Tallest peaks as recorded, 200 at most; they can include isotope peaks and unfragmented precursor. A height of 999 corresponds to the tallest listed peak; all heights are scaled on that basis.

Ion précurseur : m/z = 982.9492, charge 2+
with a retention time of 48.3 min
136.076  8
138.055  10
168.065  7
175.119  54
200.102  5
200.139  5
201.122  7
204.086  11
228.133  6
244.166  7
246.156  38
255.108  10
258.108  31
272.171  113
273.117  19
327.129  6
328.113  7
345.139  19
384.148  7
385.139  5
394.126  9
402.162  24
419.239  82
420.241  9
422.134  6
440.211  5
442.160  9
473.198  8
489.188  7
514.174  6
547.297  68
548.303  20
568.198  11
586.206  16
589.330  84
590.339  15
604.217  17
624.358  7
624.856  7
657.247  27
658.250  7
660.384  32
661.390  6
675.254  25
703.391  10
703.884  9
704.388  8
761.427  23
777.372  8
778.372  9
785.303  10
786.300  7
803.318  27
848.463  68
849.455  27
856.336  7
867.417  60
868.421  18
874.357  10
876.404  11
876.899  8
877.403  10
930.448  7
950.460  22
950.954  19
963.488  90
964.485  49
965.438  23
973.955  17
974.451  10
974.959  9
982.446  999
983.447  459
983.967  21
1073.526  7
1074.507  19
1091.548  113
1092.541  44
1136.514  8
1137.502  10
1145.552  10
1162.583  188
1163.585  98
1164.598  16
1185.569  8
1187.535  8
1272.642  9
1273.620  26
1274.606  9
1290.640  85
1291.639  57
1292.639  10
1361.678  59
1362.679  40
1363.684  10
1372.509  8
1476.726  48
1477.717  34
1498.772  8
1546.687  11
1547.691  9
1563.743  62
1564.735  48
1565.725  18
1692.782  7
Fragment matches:
ion	m/z
y10	1162.583
y9	1091.548
y2	272.171
y10 isotope	1163.585
y8	963.488
y11	1290.640
y3	419.239
y7	848.463
y4	547.297
y14	1563.743
y12	1361.678
y11 isotope	1291.639
y1	175.119
y8 isotope	964.485
y14 isotope	1564.735
y12 isotope	1362.679
y5	660.384
internal QE	258.108
b8	803.318
b7-H2O	657.247
y11-NH3	1273.620
b7	675.254
b4	402.162
y6	761.427
y4 isotope	548.303
internal SQE	345.139
b3	273.117
y9-NH3	1074.507
y14 2nd isotope	1565.725
b6	604.217
p-H2O 2+	973.955
b6-H2O	586.206
y10 2nd isotope	1164.598
y10-NH3	1145.552
y12 2nd isotope	1363.684
b9	874.357
b8-H2O	785.303
y11 2nd isotope	1292.639
b3-H2O	255.108
p-H2O 2+ isotope	974.451
y11-H2O	1272.642
p-H2O 2+ 2nd isotope	974.959
y3 isotope	420.241
y9-H2O	1073.526
b8-H2O isotope	786.300
b7-H2O isotope	658.250
y15	1692.782
b4-H2O	384.148
b9-H2O	856.336
b5	489.188
y5 isotope	661.390
internal SQE-H2O	327.129
internal AQ	200.102
b4-NH3	385.139
Peptide matches:
* GSQESDAQAQDSTIQFPR [0.99]
Monoisotopic mass: 1963.8872 Da
Mass error: -1.7 ppm
Cleavages seen: 15 of 17
Neutral mass: 1963.884 Da
Order not shown by the fragments: G1-Q3

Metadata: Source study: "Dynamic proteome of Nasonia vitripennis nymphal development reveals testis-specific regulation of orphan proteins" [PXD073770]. The biological source of the sample is Nasonia vitripennis. The peptides come from proteins digested with trypsin. Acquired on Q Exactive HF.